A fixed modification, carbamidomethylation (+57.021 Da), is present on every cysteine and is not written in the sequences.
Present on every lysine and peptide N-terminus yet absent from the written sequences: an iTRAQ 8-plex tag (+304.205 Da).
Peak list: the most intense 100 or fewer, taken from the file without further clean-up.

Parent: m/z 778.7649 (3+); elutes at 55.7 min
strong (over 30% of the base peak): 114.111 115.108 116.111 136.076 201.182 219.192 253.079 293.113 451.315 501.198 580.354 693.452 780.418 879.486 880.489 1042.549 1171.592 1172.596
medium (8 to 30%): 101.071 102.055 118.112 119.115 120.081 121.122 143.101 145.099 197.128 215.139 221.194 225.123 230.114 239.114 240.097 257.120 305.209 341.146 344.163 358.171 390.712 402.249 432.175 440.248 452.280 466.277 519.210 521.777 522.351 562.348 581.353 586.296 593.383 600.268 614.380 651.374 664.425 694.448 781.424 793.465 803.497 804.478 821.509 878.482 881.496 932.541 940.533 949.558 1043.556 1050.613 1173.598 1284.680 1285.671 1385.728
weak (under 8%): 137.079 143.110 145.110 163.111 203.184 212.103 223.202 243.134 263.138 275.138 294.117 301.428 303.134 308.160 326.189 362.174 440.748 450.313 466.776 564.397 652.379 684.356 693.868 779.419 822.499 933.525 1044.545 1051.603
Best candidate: FQAEVYELTQQLEK [99%]
Mods: only the fixed ones; Molecular formula: C92[13C]14H168N24[15N]2O32; Precursor mass error: +0.0 ppm; Neutral mass: 2333.273 Da; Residues whose order the peaks leave open: Q2-A3
Fragment ions:
  101.071 immonium Q
  102.055 immonium E
  114.111 reporter ion
  115.108 reporter ion
  116.111 reporter ion
  118.112 reporter ion
  119.115 reporter ion
  121.122 reporter ion
  136.076 immonium Y
  137.079 immonium Y iso1
  197.128 internal LT-H2O
  212.103 internal TQ-H2O
  215.139 internal LT
  225.123 internal EL-H2O
  230.114 internal TQ
  243.134 internal EL
  263.138 internal VY
  293.113 internal YE
  294.117 internal YE iso1
  305.209 intact tag
  358.171 internal TQQ
  402.249 y4-H2O++
  451.315 y1+
  452.280 b1+
  466.277 y5-H2O++
  466.776 y5-H2O++ iso1
  562.348 y2-H2O+
  580.354 y2+
  581.353 y2+ iso1
  651.374 b3+
  652.379 b3+ iso1
  693.452 y3+
  780.418 b4+
  781.424 b4+ iso1
  803.497 y4-H2O+
  804.478 y4-NH3+
  821.509 y4+
  879.486 b5+
  880.489 b5+ iso1
  881.496 b5+ iso2
  932.541 y5-NH3+
  949.558 y5+
  1042.549 b6+
  1043.556 b6+ iso1
  1050.613 y6+
  1171.592 b7+
  1172.596 b7+ iso1
  1173.598 b7+ iso2
  1284.680 b8+
  1385.728 b9+

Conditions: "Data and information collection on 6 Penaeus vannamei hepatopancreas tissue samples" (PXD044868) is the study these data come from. The analysed material came from Penaeus vannamei. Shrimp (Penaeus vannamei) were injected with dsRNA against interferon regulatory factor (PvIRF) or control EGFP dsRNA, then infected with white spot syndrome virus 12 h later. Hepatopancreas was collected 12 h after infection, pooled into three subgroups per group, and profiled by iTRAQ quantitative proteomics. Conditions of this sample: material: hepatopancreas; treatment: white spot syndrome virus infection; time: 12 h post infection. The peptides result from digestion with trypsin. The instrument in this experiment was Q Exactive HF.